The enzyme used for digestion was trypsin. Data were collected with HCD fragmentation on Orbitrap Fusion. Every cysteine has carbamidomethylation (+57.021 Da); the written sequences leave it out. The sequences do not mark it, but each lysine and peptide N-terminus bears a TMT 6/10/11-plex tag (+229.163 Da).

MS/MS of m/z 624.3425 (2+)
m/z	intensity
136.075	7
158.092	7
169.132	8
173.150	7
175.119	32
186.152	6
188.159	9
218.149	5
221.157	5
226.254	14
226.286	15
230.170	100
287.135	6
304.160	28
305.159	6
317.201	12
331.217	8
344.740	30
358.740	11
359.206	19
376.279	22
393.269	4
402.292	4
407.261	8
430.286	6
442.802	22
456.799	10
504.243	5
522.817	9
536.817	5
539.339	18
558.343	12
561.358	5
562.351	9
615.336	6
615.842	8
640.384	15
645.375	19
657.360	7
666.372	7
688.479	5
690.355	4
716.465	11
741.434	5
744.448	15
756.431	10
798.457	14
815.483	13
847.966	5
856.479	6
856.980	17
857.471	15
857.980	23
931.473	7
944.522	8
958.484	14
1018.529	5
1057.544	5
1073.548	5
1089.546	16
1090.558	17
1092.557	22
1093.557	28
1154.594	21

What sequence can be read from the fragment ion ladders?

The precursor, m/z 624.3425 with charge state 2+, has neutral mass 1246.670 Da.

y ions read from the C-terminal end; the starting point is water plus a proton (19.018):
y1 175.119: +156.101 = R
y2 304.160: +129.041 = E
y4 504.243: +200.083 = a gap that fits A + E (order open)
y ion 931.473: +427.230 = residues left unassigned
From the final y ion to the whole peptide (MH+): 316.20 = S with the terminal +229.16

Reading the b ions from the N-terminus, with a proton (1.007) as the start:
b1 317.201: +316.194 = S with the terminal +229.16
b2 430.286: +113.085 = L/I
b3 558.343: +128.057 = Q
b4 645.375: +87.032 = S
b5 744.448: +99.073 = V
b6 815.483: +71.035 = A
b7 944.522: +129.039 = E
b8 1073.548: +129.026 = E
From the end of the b ladder to the whole peptide (MH+, less water): 156.12 = R

Matched peptide: SLQSVAEER. Calculated mass: 1246.672 Da. Note that the steps do not separate L from I.

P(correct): 99%
What each peak is:
m/z 158.092: y1-NH3
m/z 175.119: y1
m/z 230.170: whole tag
m/z 287.135: y2-NH3
m/z 304.160: y2
m/z 317.201: b1
m/z 402.292: a2
m/z 430.286: b2
m/z 504.243: y4
m/z 558.343: b3
m/z 615.336: prec-H2O++
m/z 615.842: prec-H2O++ isotope
m/z 645.375: b4
m/z 744.448: b5
m/z 798.457: b6-NH3
m/z 815.483: b6
m/z 931.473: y8
m/z 944.522: b7
m/z 1073.548: b8